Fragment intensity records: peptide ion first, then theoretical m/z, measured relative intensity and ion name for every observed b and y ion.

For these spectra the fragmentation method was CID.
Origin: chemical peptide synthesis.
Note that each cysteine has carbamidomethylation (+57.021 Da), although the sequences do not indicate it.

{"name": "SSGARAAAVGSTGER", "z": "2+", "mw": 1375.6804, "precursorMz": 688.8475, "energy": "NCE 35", "data": [[232.0928,3,"b3"],[303.1299,4,"b4"],[304.1616,2,"y2"],[353.1799,1,"y7²⁺"],[361.1830,5,"y3"],[386.2090,2,"b9²⁺"],[414.7198,2,"b10²⁺"],[424.2170,6,"y9²⁺"],[459.2310,30,"b5"],[462.2307,10,"y4"],[508.7596,2,"b12²⁺"],[530.2681,7,"b6"],[537.7861,9,"y11²⁺"],[549.2627,13,"y5"],[573.3047,14,"y12²⁺"],[601.3052,27,"b7"],[606.2842,77,"y6"],[645.3315,12,"y14²⁺"],[672.3423,28,"b8"],[705.3526,43,"y7"],[771.4108,54,"b9"],[776.3897,58,"y8"],[828.4323,23,"b10"],[847.4268,69,"y9"],[915.4643,21,"b11"],[918.4639,100,"y10"],[1016.5120,18,"b12"],[1073.5334,15,"b13"],[1074.5651,6,"y11"],[1202.6237,70,"y13"]]}

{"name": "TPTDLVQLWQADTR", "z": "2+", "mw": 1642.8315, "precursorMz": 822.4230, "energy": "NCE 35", "data": [[276.1666,24,"y2"],[300.1554,1,"b3"],[391.1936,7,"y3"],[415.1823,9,"b4"],[462.2307,17,"y4"],[528.2664,15,"b5"],[590.2892,40,"y5"],[627.3348,23,"b6"],[723.3728,1,"y12²⁺"],[755.3934,15,"b7"],[771.8992,8,"y13²⁺"],[776.3686,100,"y6"],[868.4775,23,"b8"],[889.4526,53,"y7"],[1017.5112,96,"y8"],[1054.5568,15,"b9"],[1116.5796,48,"y9"],[1182.6154,12,"b10"],[1229.6637,10,"y10"],[1253.6525,6,"b11"],[1344.6907,8,"y11"],[1368.6794,14,"b12"],[1445.7383,5,"y12"],[1469.7271,2,"b13"]]}

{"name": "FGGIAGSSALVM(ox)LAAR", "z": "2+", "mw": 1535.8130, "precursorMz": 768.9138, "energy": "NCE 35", "data": [[246.1561,14,"y2"],[262.1186,10,"b3"],[317.1932,14,"y3"],[375.2027,11,"b4"],[430.2773,18,"y4"],[446.2398,20,"b5"],[503.2613,10,"b6"],[546.2975,1,"y11²⁺"],[577.3126,51,"y5"],[581.8161,4,"y12²⁺"],[590.2933,8,"b7"],[638.3581,5,"y13²⁺"],[666.8688,5,"y14²⁺"],[676.3810,66,"y6"],[677.3253,20,"b8"],[695.3796,3,"y15²⁺"],[748.3624,16,"b9"],[789.4651,52,"y7"],[860.5023,45,"y8"],[861.4465,36,"b10"],[947.5342,52,"y9"],[960.5149,21,"b11"],[1034.5663,37,"y10"],[1091.5878,100,"y11"],[1107.5503,13,"b12"],[1162.6249,88,"y12"],[1220.6344,15,"b13"],[1275.7090,1,"y13"],[1291.6715,35,"b14"],[1362.7086,10,"b15"]]}

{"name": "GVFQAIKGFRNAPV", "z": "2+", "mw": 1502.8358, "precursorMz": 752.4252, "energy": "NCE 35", "data": [[215.1390,4,"y2"],[286.1761,2,"y3"],[304.1656,3,"b3"],[401.2345,2,"b8²⁺"],[432.2242,4,"b4"],[444.7561,2,"y8²⁺"],[474.7687,7,"b9²⁺"],[501.2982,3,"y9²⁺"],[503.2613,24,"b5"],[536.8167,2,"y10²⁺"],[552.8193,7,"b10²⁺"],[556.3202,18,"y5"],[600.8460,7,"y11²⁺"],[609.8408,6,"b11²⁺"],[616.3453,27,"b6"],[645.3593,38,"b12²⁺"],[674.3802,55,"y12²⁺"],[693.8857,12,"b13²⁺"],[703.3886,27,"y6"],[723.9144,25,"y13²⁺"],[744.4403,18,"b7"],[760.4100,100,"y7"],[801.4617,8,"b8"],[888.5050,85,"y8"],[948.5302,10,"b9"],[1001.5891,42,"y9"],[1072.6262,29,"y10"],[1104.6312,6,"b10"],[1200.6848,6,"y11"],[1218.6742,4,"b11"],[1289.7113,22,"b12"],[1347.7532,2,"y12"]]}

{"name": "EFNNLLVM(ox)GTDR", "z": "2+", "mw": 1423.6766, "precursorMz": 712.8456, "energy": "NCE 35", "data": [[290.1459,4,"y2"],[391.1612,4,"b3"],[448.2150,35,"y4"],[460.7471,1,"y8²⁺"],[505.2041,3,"b4"],[517.7686,2,"y9²⁺"],[574.7900,8,"y10²⁺"],[595.2504,71,"y5"],[618.2882,21,"b5"],[648.3243,3,"y11²⁺"],[694.3188,100,"y6"],[731.3723,8,"b6"],[807.4029,94,"y7"],[830.4407,10,"b7"],[920.4870,16,"y8"],[977.4761,7,"b8"],[1034.4976,10,"b9"],[1135.5452,3,"b10"],[1148.5729,6,"y10"],[1250.5721,2,"b11"]]}

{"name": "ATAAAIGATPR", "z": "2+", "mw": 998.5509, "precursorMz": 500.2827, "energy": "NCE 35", "data": [[173.0921,4,"b2"],[175.1190,6,"y1"],[244.1292,6,"b3"],[272.1717,73,"y2"],[307.6847,1,"y6²⁺"],[315.1663,23,"b4"],[343.2032,2,"y7²⁺"],[373.2194,87,"y3"],[386.2034,61,"b5"],[414.2403,17,"y9²⁺"],[444.2565,55,"y4"],[464.7642,2,"y10²⁺"],[499.2875,4,"b6"],[501.2780,5,"y5"],[556.3090,35,"b7"],[614.3621,100,"y6"],[627.3461,46,"b8"],[685.3992,46,"y7"],[728.3937,44,"b9"],[756.4363,16,"y8"],[827.4734,17,"y9"]]}

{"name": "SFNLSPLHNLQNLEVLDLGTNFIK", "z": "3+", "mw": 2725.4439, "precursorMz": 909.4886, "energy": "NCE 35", "data": [[349.1506,4,"b3"],[407.2653,15,"y3"],[462.2347,3,"b4"],[505.7563,4,"b9²⁺"],[510.7899,4,"y9²⁺"],[521.3082,24,"y4"],[549.2667,4,"b5"],[560.3240,8,"y10²⁺"],[562.2984,5,"b10²⁺"],[622.3559,28,"y5"],[624.8453,12,"y11²⁺"],[626.3276,6,"b11²⁺"],[646.3195,4,"b6"],[679.3774,97,"y6"],[681.3874,13,"y12²⁺"],[683.3491,23,"b12²⁺"],[738.4089,6,"y13²⁺"],[739.8912,41,"b13²⁺"],[792.4614,51,"y7"],[802.4381,15,"y14²⁺"],[804.4125,82,"b14²⁺"],[853.9467,72,"b15²⁺"],[858.9802,12,"y15²⁺"],[896.4625,12,"b8"],[968.0021,86,"b17²⁺"],[984.5311,3,"y17²⁺"],[1010.5054,17,"b9"],[1020.5724,65,"y9"],[1024.5442,100,"b18²⁺"],[1041.0731,10,"y18²⁺"],[1053.0549,50,"b19²⁺"],[1089.5995,13,"y19²⁺"],[1103.5787,31,"b20²⁺"],[1119.6409,41,"y10"],[1123.5895,14,"b10"],[1133.1155,26,"y20²⁺"],[1160.6002,33,"b21²⁺"],[1189.6576,10,"y21²⁺"],[1234.1344,24,"b22²⁺"],[1246.6790,9,"y22²⁺"],[1248.6835,32,"y11"],[1251.6481,10,"b11"],[1290.6765,82,"b23²⁺"],[1361.7675,4,"y12"],[1478.7750,3,"b13"],[1607.8176,3,"b14"],[1706.8860,1,"b15"]]}

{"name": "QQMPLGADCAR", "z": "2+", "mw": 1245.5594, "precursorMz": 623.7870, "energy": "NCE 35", "data": [[257.1244,8,"b2"],[388.1649,12,"b3"],[406.1867,12,"y3"],[430.2082,88,"y8²⁺"],[495.7284,19,"y9²⁺"],[521.2137,38,"y4"],[592.2508,19,"y5"],[649.2722,81,"y6"],[762.3563,4,"y7"],[841.3873,4,"b8"],[859.4091,100,"y8"],[990.4495,23,"y9"]]}

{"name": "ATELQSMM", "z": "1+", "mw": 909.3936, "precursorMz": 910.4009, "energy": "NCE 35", "data": [[281.0988,1,"y2"],[302.1347,4,"b3"],[368.1308,1,"y3"],[415.2187,14,"b4"],[496.1894,15,"y4"],[543.2773,32,"b5"],[609.2735,13,"y5"],[630.3093,37,"b6"],[738.3161,5,"y6"],[761.3498,100,"b7"],[839.3638,2,"y7"]]}

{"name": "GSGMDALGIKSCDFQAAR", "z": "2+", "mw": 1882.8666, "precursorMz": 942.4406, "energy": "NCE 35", "data": [[317.1932,3,"y3"],[445.2518,4,"y4"],[448.1497,4,"b5"],[519.1868,3,"b6"],[541.7560,9,"y9²⁺"],[589.2706,1,"b12²⁺"],[592.3202,71,"y5"],[598.2980,2,"y10²⁺"],[626.8088,5,"y11²⁺"],[632.2708,8,"b7"],[646.7841,1,"b13²⁺"],[683.3508,11,"y12²⁺"],[689.2923,5,"b8"],[707.3471,10,"y6"],[718.8694,49,"y13²⁺"],[776.3828,11,"y14²⁺"],[784.3476,27,"b15²⁺"],[802.3763,14,"b9"],[841.9031,4,"y15²⁺"],[855.3847,21,"b17²⁺"],[867.3777,22,"y7"],[870.4138,17,"y16²⁺"],[913.9298,11,"y17²⁺"],[930.4713,4,"b10"],[954.4098,86,"y8"],[1017.5034,9,"b11"],[1082.5048,100,"y9"],[1177.5341,4,"b12"],[1195.5889,23,"y10"],[1252.6102,94,"y11"],[1292.5609,44,"b13"],[1365.6943,20,"y12"],[1436.7314,7,"y13"],[1439.6294,2,"b14"],[1551.7584,4,"y14"],[1567.6880,4,"b15"],[1638.7251,2,"b16"],[1709.7622,4,"b17"]]}

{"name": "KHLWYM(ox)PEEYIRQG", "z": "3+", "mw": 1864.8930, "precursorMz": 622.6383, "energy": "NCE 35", "data": [[204.0979,2,"y2"],[266.1612,5,"b2"],[318.6768,2,"y5²⁺"],[360.1990,18,"y3"],[364.6976,1,"b5²⁺"],[379.2452,21,"b3"],[383.1981,2,"y6²⁺"],[438.2153,36,"b6²⁺"],[473.2831,28,"y4"],[486.7416,4,"b7²⁺"],[496.2458,100,"y8²⁺"],[551.2629,65,"b8²⁺"],[565.3245,17,"b4"],[569.7635,23,"y9²⁺"],[615.7842,22,"b9²⁺"],[636.3464,38,"y5"],[651.2952,8,"y10²⁺"],[697.3159,37,"b10²⁺"],[728.3879,19,"b5"],[744.3348,48,"y11²⁺"],[753.8579,18,"b11²⁺"],[765.3890,50,"y6"],[800.8768,20,"y12²⁺"],[831.9085,22,"b12²⁺"],[869.4063,8,"y13²⁺"],[875.4233,59,"b6"],[894.4316,6,"y7"],[895.9378,4,"b13²⁺"],[991.4843,65,"y8"],[1101.5186,2,"b8"],[1138.5198,1,"y9"],[1230.5612,2,"b9"]]}

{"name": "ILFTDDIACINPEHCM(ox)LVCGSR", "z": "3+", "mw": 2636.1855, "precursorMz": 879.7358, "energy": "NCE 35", "data": [[374.2438,2,"b3"],[475.2915,1,"b4"],[479.2031,4,"y4"],[568.2439,2,"y9²⁺"],[578.2715,2,"y5"],[590.3184,2,"b5"],[632.7652,2,"y10²⁺"],[681.2916,17,"y11²⁺"],[691.3556,2,"y6"],[705.3454,4,"b6"],[738.3130,21,"y12²⁺"],[794.8551,7,"y13²⁺"],[818.4294,8,"b7"],[820.3929,2,"b14²⁺"],[838.3910,2,"y7"],[889.4666,1,"b8"],[910.3890,40,"y15²⁺"],[966.9310,11,"y16²⁺"],[998.4216,2,"y8"],[1024.4445,15,"y17²⁺"],[1030.4679,2,"b17²⁺"],[1049.4972,3,"b9"],[1080.0022,2,"b18²⁺"],[1081.9579,22,"y18²⁺"],[1132.4818,34,"y19²⁺"],[1135.4806,2,"y9"],[1160.0175,1,"b19²⁺"],[1162.5813,4,"b10"],[1206.0160,100,"y20²⁺"],[1232.0442,1,"b21²⁺"],[1262.5580,3,"y21²⁺"],[1276.6241,3,"b11"],[1361.5759,2,"y11"]]}

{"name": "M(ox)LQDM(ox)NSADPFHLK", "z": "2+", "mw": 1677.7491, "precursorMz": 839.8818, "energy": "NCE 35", "data": [[261.1267,2,"b2"],[389.1853,7,"b3"],[397.2558,7,"y3"],[504.2122,7,"b4"],[641.3770,100,"y5"],[651.2477,5,"b5"],[709.8221,5,"y12²⁺"],[710.2870,9,"b12²⁺"],[756.4039,12,"y6"],[765.2906,5,"b6"],[766.8290,9,"b13²⁺"],[827.4410,5,"y7"],[914.4730,7,"y8"],[923.3597,2,"b8"],[1028.5160,7,"y9"],[1038.3867,47,"b9"],[1175.5514,14,"y10"],[1282.5078,5,"b11"],[1290.5784,9,"y11"],[1418.6368,16,"y12"],[1419.5668,12,"b12"]]}

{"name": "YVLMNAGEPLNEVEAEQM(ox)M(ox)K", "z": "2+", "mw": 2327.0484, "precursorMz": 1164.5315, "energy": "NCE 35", "data": [[376.2231,1,"b3"],[441.1836,2,"y3"],[569.2422,5,"y4"],[621.3065,2,"b5"],[692.3436,4,"b6"],[698.2848,7,"y5"],[725.8312,2,"y12²⁺"],[769.3219,14,"y6"],[854.3818,1,"y15²⁺"],[878.4077,11,"b8"],[898.3645,18,"y7"],[911.4033,3,"y16²⁺"],[975.4604,2,"b9"],[976.9235,10,"y17²⁺"],[997.4329,9,"y8"],[1033.4656,11,"y18²⁺"],[1088.5444,5,"b10"],[1126.4755,7,"y9"],[1202.5874,3,"b11"],[1240.5184,15,"y10"],[1331.6300,4,"b12"],[1353.6025,2,"y11"],[1430.6985,9,"b13"],[1450.6553,100,"y12"],[1559.7410,6,"b14"],[1579.6979,6,"y13"],[1630.7781,4,"b15"],[1636.7194,22,"y14"],[1707.7565,9,"y15"],[1759.8207,4,"b16"],[1821.7993,5,"y16"],[1887.8793,2,"b17"],[1952.8398,1,"y17"]]}